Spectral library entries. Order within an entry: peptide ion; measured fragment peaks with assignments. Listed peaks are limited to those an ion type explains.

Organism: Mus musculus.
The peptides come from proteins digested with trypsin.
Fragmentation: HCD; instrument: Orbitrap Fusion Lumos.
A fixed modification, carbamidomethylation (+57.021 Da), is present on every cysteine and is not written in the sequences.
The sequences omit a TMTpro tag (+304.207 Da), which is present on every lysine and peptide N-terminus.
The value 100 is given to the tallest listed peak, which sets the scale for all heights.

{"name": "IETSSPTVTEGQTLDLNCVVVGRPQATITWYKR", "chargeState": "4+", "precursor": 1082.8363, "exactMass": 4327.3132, "mz": [175.119, 181.098, 199.108, 201.124, 213.086, 231.098, 280.166, 298.174, 305.216, 390.304, 418.298, 547.342, 607.425, 648.392, 717.413, 735.422, 784.452, 804.445, 822.454, 891.012, 932.178, 940.547, 1002.540, 1020.559, 1039.609, 1070.576, 1078.581, 1101.610, 1119.627, 1168.147, 1176.653, 1224.683, 1233.192, 1282.191, 1290.698, 1347.247, 1347.749, 1397.770, 1490.310, 1554.827, 1567.880, 1596.842, 1605.353], "intensity": [18, 12, 9, 5, 5, 11, 5, 7, 12, 9, 25, 17, 6, 12, 16, 26, 6, 31, 100, 13, 6, 10, 13, 25, 11, 7, 10, 8, 31, 7, 33, 10, 46, 10, 29, 16, 32, 18, 17, 10, 8, 11, 19], "annotation": ["y(1)", "int. PT-H2O", "int. PT", "int. TV", "int. ET-H2O", "int. ET", "int. PTV-H2O", "int. PTV", "whole tag", "a(1)", "b(1)", "b(2)", "y(2)", "b(3)", "b(4)-H2O", "b(4)", "y(10)(2+)", "b(5)-H2O", "b(5)", "y(12)(2+)", "y(21)(3+)", "y(13)(2+)", "b(7)-H2O", "b(7)", "y(15)(2+)", "y(25)(3+)", "precursor-NH3(4+)", "b(8)-H2O", "b(8)", "y(17)-NH3(2+)", "y(17)(2+)", "y(18)-NH3(2+)", "y(18)(2+)", "y(19)-NH3(2+)", "y(19)(2+)", "y(20)(2+)", "y(20)(2+) 13C", "y(21)(2+)", "y(23)(2+)", "y(24)(2+)", "y(10)", "y(25)-NH3(2+)", "y(25)(2+)"]}
How sure: very high

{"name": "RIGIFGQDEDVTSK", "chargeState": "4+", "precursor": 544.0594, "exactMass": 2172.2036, "mz": [102.055, 120.081, 161.092, 171.076, 189.087, 201.123, 227.066, 245.077, 269.680, 305.215, 320.204, 360.104, 372.757, 446.291, 451.320, 474.802, 520.342, 538.353, 538.831, 587.832, 596.345, 621.391, 639.401, 652.354, 660.866, 709.374, 718.380, 727.481, 767.914, 809.434, 874.550, 1435.748], "intensity": [2, 1, 3, 1, 2, 2, 2, 3, 4, 4, 1, 2, 2, 5, 26, 4, 2, 34, 11, 4, 27, 1, 22, 2, 10, 2, 100, 2, 5, 2, 1, 1], "annotation": ["imm. E", "imm. F", "int. TS-CO", "int. TS-H2O", "int. TS", "int. VT", "int. DE-H2O", "int. DE", "y(2)(2+)", "whole tag", "y(3)(2+)", "int. DED", "b(4)(2+)", "b(5)(2+)", "y(1)", "b(6)(2+)", "y(2)-H2O", "y(2)", "b(7)(2+)", "b(8)-NH3(2+)", "b(8)(2+)", "y(3)-H2O", "y(3)", "b(9)-NH3(2+)", "b(9)(2+)", "b(10)-H2O(2+)", "b(10)(2+)", "b(4)-NH3", "b(11)(2+)", "b(12)-H2O(2+)", "b(5)-NH3", "b(10)"]}
How sure: very high

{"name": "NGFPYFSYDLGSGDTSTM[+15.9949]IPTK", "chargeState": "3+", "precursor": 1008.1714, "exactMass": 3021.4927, "mz": [120.081, 136.076, 145.061, 171.113, 223.107, 233.131, 249.090, 251.102, 260.087, 261.124, 274.103, 305.214, 317.110, 325.214, 336.121, 366.129, 408.191, 419.258, 451.320, 476.279, 495.224, 513.198, 534.355, 552.368, 595.352, 623.348, 631.408, 649.421, 762.503, 773.316, 855.469, 883.464, 1002.539, 1010.593, 1030.536, 1079.606, 1099.552, 1117.565, 1280.626, 1395.648, 1508.734, 1509.743], "intensity": [7, 6, 1, 1, 2, 3, 4, 2, 1, 4, 1, 4, 2, 4, 2, 4, 2, 6, 21, 11, 2, 4, 2, 9, 18, 52, 3, 100, 7, 5, 5, 21, 6, 3, 12, 2, 3, 4, 2, 8, 3, 3], "annotation": ["imm. F", "imm. Y", "int. GS", "int. LG", "int. SY-CO", "int. PY-CO", "int. TM[+15.9949]", "int. SY", "int. SGD", "int. PY", "int. GDT", "whole tag", "int. GSGD", "y(3)(2+)", "int. STM[+15.9949]", "int. SYD", "int. FPY", "b(1)", "y(1)", "b(2)", "int. PYFS", "int. FSYD", "y(2)-H2O", "y(2)", "a(3)", "b(3)", "y(3)-H2O", "y(3)", "y(4)", "int. PYFSYD", "a(5)", "b(5)", "a(6)", "y(6)", "b(6)", "y(7)-H2O", "b(7)-H2O", "b(7)", "b(8)", "b(9)", "b(10)", "b(10) 13C"]}
How sure: very high

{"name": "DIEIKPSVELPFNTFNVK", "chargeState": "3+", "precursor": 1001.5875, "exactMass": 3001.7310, "mz": [120.081, 305.214, 359.171, 420.241, 451.321, 533.324, 546.393, 550.393, 604.381, 662.371, 664.430, 687.917, 696.422, 745.960, 746.460, 775.454, 810.480, 811.496, 867.020, 912.547, 1009.562, 1026.587, 1207.764, 1270.709], "intensity": [13, 48, 18, 40, 100, 11, 11, 37, 71, 64, 44, 11, 18, 15, 18, 35, 78, 32, 33, 12, 10, 12, 21, 36], "annotation": ["imm. F", "whole tag", "int. PFN", "b(1)", "y(1)", "b(2)", "int. IK", "y(2)", "b(5)(2+)", "b(3)", "y(3)", "b(7)-NH3(2+)", "b(7)(2+)", "b(8)(2+)", "b(8)(2+) 13C", "b(4)", "b(9)(2+)", "y(4)", "b(10)(2+)", "y(5)", "y(6)-NH3", "y(6)", "b(5)", "y(8)"]}
How sure: very high

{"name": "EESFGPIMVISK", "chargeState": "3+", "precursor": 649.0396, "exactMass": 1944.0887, "mz": [104.053, 120.081, 155.081, 183.149, 201.124, 203.121, 211.144, 231.116, 268.166, 305.214, 342.184, 434.258, 451.321, 538.352, 563.302, 632.323, 651.437, 750.506, 769.409, 779.390, 797.401, 836.414, 854.422, 881.547, 951.480, 1036.560, 1064.559, 1195.597, 1294.668], "intensity": [8, 14, 5, 35, 3, 5, 6, 3, 3, 7, 4, 5, 39, 74, 5, 10, 51, 18, 3, 14, 20, 13, 100, 9, 2, 7, 30, 11, 4], "annotation": ["imm. M", "imm. F", "int. GP", "int. PI-CO", "int. IS", "int. MV-CO", "int. PI", "int. MV", "int. GPI", "whole tag", "int. PIM", "b(1)", "y(1)", "y(2)", "b(2)", "b(3)-H2O", "y(3)", "y(4)", "a(4)", "b(4)-H2O", "b(4)", "b(5)-H2O", "b(5)", "y(5)", "b(6)", "a(7)", "b(7)", "b(8)", "b(9)"]}
How sure: very high

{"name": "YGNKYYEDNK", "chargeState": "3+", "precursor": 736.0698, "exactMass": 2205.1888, "mz": [136.076, 305.215, 440.283, 451.320, 468.277, 525.301, 536.327, 548.337, 565.363, 617.858, 639.345, 680.391, 699.391, 763.911, 767.439, 784.436, 809.435, 821.422, 972.496, 1071.643, 1135.557], "intensity": [12, 100, 23, 49, 51, 14, 23, 8, 86, 21, 29, 44, 9, 19, 12, 9, 42, 28, 42, 8, 29], "annotation": ["imm. Y", "whole tag", "a(1)", "y(1)", "b(1)", "b(2)", "b(4)(2+)", "y(2)-NH3", "y(2)", "b(5)(2+)", "b(3)", "y(3)", "b(6)(2+)", "b(7)(2+)", "int. GNKY", "y(7)(2+)", "y(4)", "b(8)(2+)", "y(5)", "b(4)", "y(6)"]}
How sure: very high